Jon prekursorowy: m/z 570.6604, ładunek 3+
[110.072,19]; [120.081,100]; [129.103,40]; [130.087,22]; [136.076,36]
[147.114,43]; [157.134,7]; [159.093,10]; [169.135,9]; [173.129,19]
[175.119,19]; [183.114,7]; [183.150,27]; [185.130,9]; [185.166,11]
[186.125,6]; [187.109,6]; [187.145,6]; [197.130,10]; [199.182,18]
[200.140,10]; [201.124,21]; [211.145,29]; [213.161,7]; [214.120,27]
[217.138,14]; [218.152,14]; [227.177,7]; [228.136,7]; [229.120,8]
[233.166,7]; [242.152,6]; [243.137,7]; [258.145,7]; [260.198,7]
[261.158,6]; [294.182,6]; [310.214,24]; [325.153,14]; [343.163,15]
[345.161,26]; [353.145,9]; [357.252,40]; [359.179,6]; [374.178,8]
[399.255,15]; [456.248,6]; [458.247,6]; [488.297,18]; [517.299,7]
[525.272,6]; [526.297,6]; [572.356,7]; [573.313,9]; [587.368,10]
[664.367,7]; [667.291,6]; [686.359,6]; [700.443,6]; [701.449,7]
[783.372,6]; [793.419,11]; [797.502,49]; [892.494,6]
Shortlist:
- VNMILDNLPLVMPIK - more likely than not
- VNMILDNIPLVMPIK - less likely
Leucine and isoleucine cannot be told apart here.
Precursor neutral mass: 1708.959 Da
Interpreted peaks, assuming the first: {"147.114": "y1", "260.198": "y2", "357.252": "y3", "488.297": "y4", "587.368": "y5", "294.182": "y5 2+", "700.443": "y6", "797.502": "y7", "399.255": "y7 2+", "214.120": "b2", "345.161": "b3", "458.247": "b4", "686.359": "b6", "129.103": "y1-H2O", "130.087": "y1-NH3", "783.372": "b7-NH3", "186.125": "a2", "310.214": "internal-PLV", "343.163": "internal-LDN", "359.179": "internal-NMI", "456.248": "internal-ILDN"}

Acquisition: Protein cleavage by trypsin. Spectra were acquired by HCD fragmentation.